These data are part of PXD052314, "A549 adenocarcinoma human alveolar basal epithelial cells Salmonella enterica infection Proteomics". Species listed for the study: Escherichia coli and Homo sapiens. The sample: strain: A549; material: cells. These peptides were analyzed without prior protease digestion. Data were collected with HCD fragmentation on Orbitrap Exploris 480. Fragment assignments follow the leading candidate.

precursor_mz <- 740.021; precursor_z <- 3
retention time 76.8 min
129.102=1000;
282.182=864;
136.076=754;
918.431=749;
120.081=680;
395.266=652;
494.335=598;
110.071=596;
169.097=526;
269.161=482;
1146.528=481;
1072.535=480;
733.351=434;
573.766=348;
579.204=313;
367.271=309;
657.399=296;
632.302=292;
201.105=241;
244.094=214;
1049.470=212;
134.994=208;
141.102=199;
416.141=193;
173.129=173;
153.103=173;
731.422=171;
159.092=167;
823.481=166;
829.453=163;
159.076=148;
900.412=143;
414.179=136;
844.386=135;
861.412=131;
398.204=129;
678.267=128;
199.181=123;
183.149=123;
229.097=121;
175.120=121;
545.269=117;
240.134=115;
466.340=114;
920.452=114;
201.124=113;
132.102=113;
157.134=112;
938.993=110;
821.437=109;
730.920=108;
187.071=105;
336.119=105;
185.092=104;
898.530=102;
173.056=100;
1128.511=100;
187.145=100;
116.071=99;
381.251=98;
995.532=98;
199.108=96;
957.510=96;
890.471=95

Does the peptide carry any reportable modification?
No, none to report.

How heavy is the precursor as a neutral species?
2217.041 Da, where the mass equals 3 times (m/z − 1.00728).

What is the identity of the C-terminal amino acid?
Leucine or isoleucine [L/I].

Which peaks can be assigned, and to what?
{"132.102": "y1 +L", "269.161": "y2 +H", "398.204": "y3 +E", "545.269": "y4 +F", "632.302": "y5 +S", "733.351": "y6 +T", "861.412": "y7 +Q", "918.431": "y8 +G", "1049.470": "y9 +M", "1146.528": "y10 +P", "573.766": "y10++", "169.097": "b2 +PA", "282.182": "b3 +L", "395.266": "b4 +I", "494.335": "b5 +V", "657.399": "b6 +Y", "829.453": "b8 +GD", "957.510": "b9 +Q", "1072.535": "b10 +D", "844.386": "y7-NH3", "1128.511": "y10-H2O", "141.102": "a2", "367.271": "a4", "466.340": "a5", "173.056": "internal GD", "244.094": "internal DQ", "336.119": "internal YGD", "414.179": "internal FEH", "416.141": "internal GDQD", "110.071": "H immonium", "120.081": "F immonium", "136.076": "Y immonium"}

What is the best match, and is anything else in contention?
PALIVYGDQDPMGQTSFEHL, 0.99

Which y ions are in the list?
y1, y2, y3, y4, y5, y6, y7, y8, y9 and y10.

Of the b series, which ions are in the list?
b2, b3, b4, b5, b6, b8, b9 and b10.

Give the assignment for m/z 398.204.
mz=398.204; ion=y3; description=the last 3 residues (EHL), charge 1+

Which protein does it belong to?
Putative protein-lysine deacylase ABHD14B (ABHD14B, Q96IU4, Homo sapiens), residues 153 to 172.